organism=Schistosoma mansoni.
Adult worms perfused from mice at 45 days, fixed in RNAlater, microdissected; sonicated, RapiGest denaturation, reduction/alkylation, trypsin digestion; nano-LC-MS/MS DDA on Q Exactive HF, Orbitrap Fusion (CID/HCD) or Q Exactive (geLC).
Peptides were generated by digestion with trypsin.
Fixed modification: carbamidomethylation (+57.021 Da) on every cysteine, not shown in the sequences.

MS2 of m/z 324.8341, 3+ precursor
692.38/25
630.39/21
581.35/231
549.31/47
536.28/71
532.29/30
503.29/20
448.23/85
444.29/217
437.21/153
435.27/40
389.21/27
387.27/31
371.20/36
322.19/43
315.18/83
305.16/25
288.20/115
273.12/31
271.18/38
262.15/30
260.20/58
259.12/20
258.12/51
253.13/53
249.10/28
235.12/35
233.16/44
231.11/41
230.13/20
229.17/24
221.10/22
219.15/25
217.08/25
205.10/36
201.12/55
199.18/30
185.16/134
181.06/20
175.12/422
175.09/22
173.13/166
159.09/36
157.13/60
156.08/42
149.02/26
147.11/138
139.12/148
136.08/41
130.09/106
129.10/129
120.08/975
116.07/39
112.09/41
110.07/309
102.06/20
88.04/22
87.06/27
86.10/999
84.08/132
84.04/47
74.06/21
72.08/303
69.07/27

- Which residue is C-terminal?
  It is arginine (R).

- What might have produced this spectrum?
  FDEHGVLR
Confidence in the match: very high, 99%

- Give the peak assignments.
  86.10 Imm-L/I | 120.08 Imm-F | 175.12 y1 | 110.07 Imm-H | 72.08 Imm-V | 581.35 y5 | 444.29 y4 | 288.20 y2 | 84.04 Imm-E-18 | 112.09 Imm-R-17 | 271.18 y2-17 | 387.27 y3 | 692.38 y6-18 | 88.04 Imm-D | 102.06 Imm-E